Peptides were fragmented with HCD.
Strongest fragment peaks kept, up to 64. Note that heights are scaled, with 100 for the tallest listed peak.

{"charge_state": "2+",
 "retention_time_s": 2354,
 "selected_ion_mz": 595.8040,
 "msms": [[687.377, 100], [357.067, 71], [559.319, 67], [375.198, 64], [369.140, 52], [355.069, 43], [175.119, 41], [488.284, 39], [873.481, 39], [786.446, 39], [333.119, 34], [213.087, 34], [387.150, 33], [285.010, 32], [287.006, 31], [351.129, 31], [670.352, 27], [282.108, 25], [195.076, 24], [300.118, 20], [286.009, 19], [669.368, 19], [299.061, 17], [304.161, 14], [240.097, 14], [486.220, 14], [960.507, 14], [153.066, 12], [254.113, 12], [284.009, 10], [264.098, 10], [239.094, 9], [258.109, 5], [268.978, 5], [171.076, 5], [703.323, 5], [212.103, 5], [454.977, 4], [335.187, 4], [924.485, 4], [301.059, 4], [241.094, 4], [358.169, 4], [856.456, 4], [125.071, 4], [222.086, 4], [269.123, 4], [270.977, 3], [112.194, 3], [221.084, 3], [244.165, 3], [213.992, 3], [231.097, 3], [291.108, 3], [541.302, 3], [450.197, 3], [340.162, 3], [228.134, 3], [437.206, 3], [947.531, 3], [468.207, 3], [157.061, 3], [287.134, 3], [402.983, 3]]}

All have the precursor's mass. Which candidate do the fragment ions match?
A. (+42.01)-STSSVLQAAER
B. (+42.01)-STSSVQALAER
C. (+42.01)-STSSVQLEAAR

Which one? B, (+42.01)-STSSVQALAER. b and y ions matched in the spectrum: 8 for A, 11 for B and 7 for C.

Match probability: 99%
Ions assigned:
- 687.377: y6
- 559.319: y5
- 375.198: y3
- 175.119: y1
- 488.284: y4
- 873.481: y8
- 786.446: y7
- 213.087: b2-H2O
- 387.150: b4-H2O
- 670.352: y6-NH3
- 300.118: b3-H2O
- 669.368: y6-H2O
- 304.161: y2
- 486.220: b5-H2O
- 960.507: y9
- 703.323: b7
- 335.187: y6-H2O(2+)
- 358.169: y3-NH3
- 856.456: y8-NH3
- 231.097: b2
- 228.134: internal VQ
- 287.134: y2-NH3